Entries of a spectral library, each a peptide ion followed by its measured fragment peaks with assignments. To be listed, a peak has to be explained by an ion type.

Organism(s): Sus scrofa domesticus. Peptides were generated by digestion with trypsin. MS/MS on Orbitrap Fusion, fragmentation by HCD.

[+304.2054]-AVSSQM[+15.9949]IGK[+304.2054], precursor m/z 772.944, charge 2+
348.250 : 8 [a1], 376.244 : 100 [b1], 447.320 : 12 [a2]
451.316 : 26 [y1], 475.315 : 41 [b2], 508.335 : 36 [y2]
544.340 : 10 [b3-H2O], 562.348 : 17 [b3], 621.418 : 15 [y3]
631.364 : 7 [b4-H2O], 649.388 : 10 [b4], 704.459 : 12 [y4-CH4SO]
740.944 : 59 [p-CH4SO 2+], 759.426 : 9 [b5-H2O], 777.439 : 20 [b5]
924.475 : 10 [b6], 973.560 : 9 [b7-CH4SO], 1006.586 : 17 [y7-CH4SO]
1094.601 : 7 [b8], 1105.651 : 13 [y8-CH4SO], 1169.658 : 12 [y8]
Match confidence: secure